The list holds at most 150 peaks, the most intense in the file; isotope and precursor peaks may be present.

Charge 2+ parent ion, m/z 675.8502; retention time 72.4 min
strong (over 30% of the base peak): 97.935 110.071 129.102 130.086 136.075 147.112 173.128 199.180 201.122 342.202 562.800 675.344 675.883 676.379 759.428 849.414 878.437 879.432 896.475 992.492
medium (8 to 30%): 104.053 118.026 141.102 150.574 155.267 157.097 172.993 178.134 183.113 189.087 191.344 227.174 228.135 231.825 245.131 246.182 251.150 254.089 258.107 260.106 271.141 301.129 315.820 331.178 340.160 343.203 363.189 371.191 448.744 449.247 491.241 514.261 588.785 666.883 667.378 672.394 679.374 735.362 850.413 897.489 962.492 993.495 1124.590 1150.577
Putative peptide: LSSTLNMLQSEK
Certainty: 99%
Alternatives: none in contention
Mods: none | Elemental formula: C56H99N15O21S | Matched intensity: 29% | Backbone bonds with an ion: 7 of 11 | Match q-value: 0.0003 | Observed mass: 1349.686 Da
Annotated peaks: 147.112 -> y1 +K; 363.189 -> y3 +SE; 491.241 -> y4 +Q; 735.362 -> y6 +ML; 849.414 -> y7 +N; 962.492 -> y8 +L; 1150.577 -> y10 +ST; 201.122 -> b2 +LS; 129.102 -> y1-H2O; 130.086 -> y1-NH3; 183.113 -> b2-H2O; 371.191 -> b4-H2O; 173.128 -> a2; 104.053 -> imm. M; 850.413 -> y7 iso1

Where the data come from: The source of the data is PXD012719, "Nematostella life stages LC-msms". The sample was prepared from Nematostella vectensis. Proteins were subjected to digestion with trypsin. Fragmentation by HCD; spectra measured on Q Exactive.